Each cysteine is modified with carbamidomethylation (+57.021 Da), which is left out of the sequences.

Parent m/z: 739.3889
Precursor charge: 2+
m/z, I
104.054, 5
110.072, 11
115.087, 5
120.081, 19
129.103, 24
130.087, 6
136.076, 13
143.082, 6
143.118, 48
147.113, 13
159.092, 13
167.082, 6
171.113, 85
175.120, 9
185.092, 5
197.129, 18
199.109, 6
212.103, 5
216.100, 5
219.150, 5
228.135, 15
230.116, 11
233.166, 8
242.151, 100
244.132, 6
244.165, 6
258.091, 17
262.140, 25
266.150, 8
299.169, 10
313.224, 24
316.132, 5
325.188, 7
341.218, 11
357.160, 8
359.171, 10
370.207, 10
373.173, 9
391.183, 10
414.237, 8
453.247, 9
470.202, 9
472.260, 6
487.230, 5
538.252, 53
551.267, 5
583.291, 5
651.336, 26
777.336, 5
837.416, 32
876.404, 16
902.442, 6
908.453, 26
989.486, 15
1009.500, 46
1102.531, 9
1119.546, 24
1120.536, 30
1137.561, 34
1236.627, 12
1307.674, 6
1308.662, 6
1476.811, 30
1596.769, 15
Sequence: VAAVQTAWIFEDK
Confidence: near certain, 99%
Other contenders: none
Chemical formula: C69H104N16O20
Theoretical neutral mass: 1476.7613 Da
Explained intensity: 73%
Backbone bonds with an ion: 11 of 12
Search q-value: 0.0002
Protein: Aminopeptidase (SMACR_00380, A0A8S8ZP02)
Location: 712-724
Taxon: Sordaria macrospora
Observed mass: 1476.763 Da
Peaks accounted for: [(147.113, "y1"), (262.140, "y2"), (391.183, "y3"), (538.252, "y4"), (651.336, "y5"), (837.416, "y6"), (908.453, "y7"), (1009.500, "y8"), (1137.561, "y9"), (1236.627, "y10"), (1307.674, "y11"), (171.113, "b2"), (242.151, "b3"), (341.218, "b4"), (129.103, "y1-H2O"), (130.087, "y1-NH3"), (244.132, "y2-H2O"), (373.173, "y3-H2O"), (1119.546, "y9-H2O"), (1120.536, "y9-NH3"), (143.118, "a2"), (313.224, "a4"), (115.087, "internal AA-CO"), (143.082, "internal AA"), (212.103, "internal QT-H2O"), (228.135, "internal VQ"), (230.116, "internal QT"), (299.169, "internal AVQ"), (359.171, "internal TAW"), (370.207, "internal AAVQ"), (472.260, "internal TAWI"), (487.230, "internal QTAW"), (120.081, "imm. F"), (159.092, "imm. W")]

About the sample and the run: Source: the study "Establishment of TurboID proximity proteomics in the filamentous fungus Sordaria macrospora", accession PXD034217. The biological material was derived from Sordaria macrospora. The peptides come from proteins digested with trypsin. Acquired on Q Exactive HF. Charge deconvolution was applied to those fragments whose charge was readable.